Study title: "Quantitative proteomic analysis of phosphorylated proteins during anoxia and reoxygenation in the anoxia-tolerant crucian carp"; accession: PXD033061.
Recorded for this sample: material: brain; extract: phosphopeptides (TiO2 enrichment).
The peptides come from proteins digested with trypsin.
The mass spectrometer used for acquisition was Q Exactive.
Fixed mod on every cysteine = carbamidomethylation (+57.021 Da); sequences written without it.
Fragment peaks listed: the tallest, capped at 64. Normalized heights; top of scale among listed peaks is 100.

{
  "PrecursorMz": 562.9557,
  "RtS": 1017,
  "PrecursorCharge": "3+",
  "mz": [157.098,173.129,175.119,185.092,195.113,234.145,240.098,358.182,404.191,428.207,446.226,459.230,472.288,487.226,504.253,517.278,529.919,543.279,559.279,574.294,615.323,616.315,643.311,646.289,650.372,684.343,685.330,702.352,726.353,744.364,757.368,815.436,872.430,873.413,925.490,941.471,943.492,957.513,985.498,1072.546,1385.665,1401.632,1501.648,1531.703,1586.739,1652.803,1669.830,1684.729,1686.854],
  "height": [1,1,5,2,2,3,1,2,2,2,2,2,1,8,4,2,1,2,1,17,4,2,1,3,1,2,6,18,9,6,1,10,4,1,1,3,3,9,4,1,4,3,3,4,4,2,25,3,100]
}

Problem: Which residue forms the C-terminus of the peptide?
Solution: Arginine [R].

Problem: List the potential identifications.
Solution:
1. RSNEKEQLQGLNDR [0.99]

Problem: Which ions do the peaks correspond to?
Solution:
- 175.119: y1
- 358.182: b3
- 404.191: y3
- 428.207: b7-17(2+)
- 459.230: a4
- 487.226: b4
- 517.278: y4
- 574.294: y5
- 615.323: b5
- 684.343: y6-18
- 685.330: y6-17
- 702.352: y6
- 726.353: b6-18
- 744.364: b6
- 757.368: y13-17(2+)
- 815.436: y7
- 872.430: b7
- 925.490: y8-18
- 943.492: y8
- 957.513: a8
- 985.498: b8
- 1072.546: y9
- 1686.854: p

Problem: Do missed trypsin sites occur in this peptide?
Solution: After R1 and K5; 2 in total.